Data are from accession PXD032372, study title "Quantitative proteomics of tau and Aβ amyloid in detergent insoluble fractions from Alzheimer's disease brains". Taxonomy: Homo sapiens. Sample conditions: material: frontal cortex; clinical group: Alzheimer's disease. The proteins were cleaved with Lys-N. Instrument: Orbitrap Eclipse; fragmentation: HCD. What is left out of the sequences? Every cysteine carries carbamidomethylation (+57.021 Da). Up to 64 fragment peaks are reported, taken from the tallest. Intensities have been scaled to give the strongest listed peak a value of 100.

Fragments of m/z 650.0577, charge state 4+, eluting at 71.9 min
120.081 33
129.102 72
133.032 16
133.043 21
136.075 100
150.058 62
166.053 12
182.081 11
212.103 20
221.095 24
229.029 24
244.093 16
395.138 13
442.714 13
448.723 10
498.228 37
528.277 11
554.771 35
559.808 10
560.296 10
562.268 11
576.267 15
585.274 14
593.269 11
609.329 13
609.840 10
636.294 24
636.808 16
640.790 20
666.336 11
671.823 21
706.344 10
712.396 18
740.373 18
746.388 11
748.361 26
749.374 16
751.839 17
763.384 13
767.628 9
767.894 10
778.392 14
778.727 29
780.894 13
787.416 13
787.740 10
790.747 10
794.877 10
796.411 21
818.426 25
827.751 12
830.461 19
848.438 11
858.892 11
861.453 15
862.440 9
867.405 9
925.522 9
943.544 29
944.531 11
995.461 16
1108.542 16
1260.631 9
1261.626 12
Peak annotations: 150.06 (y(1) +M); 221.10 (y(2) +A); 748.36 (y(7)); 861.45 (y(8) +I); 867.41 (b(8)); 995.46 (b(9) +Q); 498.23 (b(9) 2+); 1108.54 (b(10) +L); 554.77 (b(10) 2+); 636.29 (b(11) 2+ +Y); 671.82 (b(12) 2+ +A); 751.84 (b(13) 2+ +C); 395.14 (internal YAC); 133.04 (imm. C(cam)); 136.08 (imm. Y)
What it could be: {"KDHADVSNQLYACYAIGKDVQAM": 0.90}
Mods: only the fixed ones
Matched intensity: 36%
Backbone bonds with an ion: 10 of 22
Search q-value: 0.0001
Measured neutral mass: 2596.202 Da
Stretches of unproven order: K1-N8, Y14-A15, G17-Q21